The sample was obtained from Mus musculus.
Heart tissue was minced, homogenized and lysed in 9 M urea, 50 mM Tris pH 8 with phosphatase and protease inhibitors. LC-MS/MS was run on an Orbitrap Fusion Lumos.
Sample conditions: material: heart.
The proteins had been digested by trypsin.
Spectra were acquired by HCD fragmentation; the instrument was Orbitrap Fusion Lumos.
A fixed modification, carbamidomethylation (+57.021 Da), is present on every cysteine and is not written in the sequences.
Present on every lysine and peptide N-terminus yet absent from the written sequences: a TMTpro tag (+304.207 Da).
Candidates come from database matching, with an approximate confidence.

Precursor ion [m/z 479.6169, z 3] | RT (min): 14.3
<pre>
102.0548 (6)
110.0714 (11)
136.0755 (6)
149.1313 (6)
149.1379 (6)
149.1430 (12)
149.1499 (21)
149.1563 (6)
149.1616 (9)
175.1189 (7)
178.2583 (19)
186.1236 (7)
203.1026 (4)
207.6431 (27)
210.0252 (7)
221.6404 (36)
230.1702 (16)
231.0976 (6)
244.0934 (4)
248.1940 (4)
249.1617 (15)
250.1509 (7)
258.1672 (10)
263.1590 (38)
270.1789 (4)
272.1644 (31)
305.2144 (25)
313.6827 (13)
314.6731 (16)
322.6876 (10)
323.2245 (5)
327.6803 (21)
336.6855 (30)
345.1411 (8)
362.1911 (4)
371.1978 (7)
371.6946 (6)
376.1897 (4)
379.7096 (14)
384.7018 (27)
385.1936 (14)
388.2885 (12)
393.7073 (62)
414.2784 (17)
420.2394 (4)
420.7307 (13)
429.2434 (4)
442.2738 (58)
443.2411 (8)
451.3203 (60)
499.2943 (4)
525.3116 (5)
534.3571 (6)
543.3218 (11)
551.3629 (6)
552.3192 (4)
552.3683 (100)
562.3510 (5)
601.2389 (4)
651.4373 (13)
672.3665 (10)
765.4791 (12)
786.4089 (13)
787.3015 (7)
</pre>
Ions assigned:
552.37  y2
393.71  b4(2+)
451.32  y1
442.27  b1
263.16  b2-H2O(2+)
221.64  b1(2+)
272.16  b2(2+)
336.69  b3(2+)
384.70  b4-H2O(2+)
305.21  whole tag
327.68  b3-H2O(2+)
414.28  a1
385.19  b4-NH3(2+)
786.41  b4
651.44  y3
765.48  y4
543.32  b2
110.07  Imm-H
672.37  b3
345.14  internal TEN
443.24  b5(2+)
534.36  y2-H2O
231.10  internal TE
102.05  Imm-E
525.31  b2-H2O
244.09  internal EN
203.10  internal TE-CO
Rank 1: HTENVTK (99%)
Modified residues: only the fixed ones | Precursor mass error: +0.6 ppm | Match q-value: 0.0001 | From protein: Nck-associated protein 1-like (Nckap1l, Q8K1X4) | Precursor neutral mass: 1435.829 Da | Residues whose order the peaks leave open: none